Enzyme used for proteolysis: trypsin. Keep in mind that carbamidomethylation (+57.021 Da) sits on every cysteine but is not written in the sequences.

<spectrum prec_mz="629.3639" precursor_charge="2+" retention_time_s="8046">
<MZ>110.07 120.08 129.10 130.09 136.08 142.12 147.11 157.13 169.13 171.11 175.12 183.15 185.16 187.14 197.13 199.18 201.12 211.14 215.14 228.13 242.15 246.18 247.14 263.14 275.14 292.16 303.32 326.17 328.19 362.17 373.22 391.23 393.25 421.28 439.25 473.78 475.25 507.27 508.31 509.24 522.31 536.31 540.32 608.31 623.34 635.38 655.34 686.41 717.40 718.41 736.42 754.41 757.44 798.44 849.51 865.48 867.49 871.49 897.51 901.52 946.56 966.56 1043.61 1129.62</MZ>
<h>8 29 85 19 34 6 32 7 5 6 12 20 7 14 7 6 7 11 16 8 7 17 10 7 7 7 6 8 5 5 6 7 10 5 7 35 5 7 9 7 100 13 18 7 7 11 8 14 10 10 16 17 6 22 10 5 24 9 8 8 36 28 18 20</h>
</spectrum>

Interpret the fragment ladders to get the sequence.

The neutral mass is 1256.713 Da for the 2+ precursor at m/z 629.3639.

y series read C-terminus first; origin at water plus a proton (19.018):
y1 147.11: +128.09 = K
y2 246.18: +99.07 = V
y3 393.25: +147.07 = F
y4 540.32: +147.07 = F
y5 655.34: +115.02 = D
y6 754.41: +99.07 = V
y7 867.49: +113.08 = L/I
y8 966.56: +99.07 = V
y9 1129.62: +163.06 = Y
Subtracting the last y ion from MH+: 128.10 = K

b series, N-terminal end first, starting from the mass of a proton (1.007):
b2 292.16: +291.15 = a gap that fits K + Y (order open)
b3 391.23: +99.07 = V
b? 718.41: +327.18 = a gap of unknown composition
b? 865.48: +147.07 = F
MH+ less water exceeds the last b ion by 374.23, corresponding to a gap of unknown composition

Matched to KYVLVDFFVK, 1256.717 Da calc. Caveat: nothing in these steps tells L from I.

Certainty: 0.99
Interpreted peaks: 120.08 -> imm(F) | 129.10 -> y(1)-H2O | 130.09 -> y(1)-NH3 | 136.08 -> imm(Y) | 147.11 -> y(1) | 246.18 -> y(2) | 275.14 -> b(2)-NH3 | 292.16 -> b(2) | 328.19 -> internal LVD | 362.17 -> internal VDF | 373.22 -> b(3)-H2O | 391.23 -> b(3) | 393.25 -> y(3) | 475.25 -> internal LVDF | 509.24 -> internal VDFF | 522.31 -> y(4)-H2O | 540.32 -> y(4) | 655.34 -> y(5) | 718.41 -> b(6) | 754.41 -> y(6) | 865.48 -> b(7) | 867.49 -> y(7) | 966.56 -> y(8) | 1129.62 -> y(9)